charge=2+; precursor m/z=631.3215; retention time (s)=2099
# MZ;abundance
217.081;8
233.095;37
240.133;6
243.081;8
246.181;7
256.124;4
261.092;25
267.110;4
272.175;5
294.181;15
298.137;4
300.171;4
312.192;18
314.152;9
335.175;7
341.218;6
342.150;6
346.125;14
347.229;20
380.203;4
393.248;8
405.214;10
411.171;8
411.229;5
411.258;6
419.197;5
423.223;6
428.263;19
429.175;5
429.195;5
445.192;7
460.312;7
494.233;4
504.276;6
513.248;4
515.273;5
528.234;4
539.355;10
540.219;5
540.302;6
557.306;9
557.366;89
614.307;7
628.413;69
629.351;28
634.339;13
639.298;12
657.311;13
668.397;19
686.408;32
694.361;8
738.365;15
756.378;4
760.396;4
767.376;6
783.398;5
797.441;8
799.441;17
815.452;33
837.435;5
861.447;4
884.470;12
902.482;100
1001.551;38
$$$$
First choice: EMVSEEPLTVK, firm, 99%
Modified residues: none; Formula: C54H92N12O20S; Backbone bonds with an ion: 8 of 10; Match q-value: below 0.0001
What each peak is: y(8) = 902.482 | y(5) = 557.366 | y(9) = 1001.551 | a(2) = 233.095 | y(7) = 815.452 | y(6) = 686.408 | b(2) = 261.092 | y(3) = 347.229 | y(6)-H2O = 668.397 | internal-PLT = 312.192 | internal-PLT-H2O = 294.181 | internal-SEE = 346.125 | y(8)-H2O = 884.470 | y(5)-H2O = 539.355 | y(7)-H2O = 797.441 | b(2)-H2O = 243.081 | internal-SE = 217.081 | internal-VSEE = 445.192 | y(2) = 246.181 | y(4) = 460.312 | internal-PLTV = 411.258 | b(3)-H2O = 342.150
Likely co-fragmented peptide: M(ox)GTLIDRFDEHEGPVR (3+), giving b(4) = 419.197 | y(4) = 428.263 | y(5) = 557.306 | y(6) = 694.361

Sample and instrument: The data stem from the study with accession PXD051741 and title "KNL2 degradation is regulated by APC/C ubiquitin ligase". The material is from Arabidopsis thaliana. Recorded for this sample: extract: IgG bead affinity purification, in-gel tryptic digest. The peptides come from proteins digested with trypsin. The mass spectrometer used for acquisition was maXis.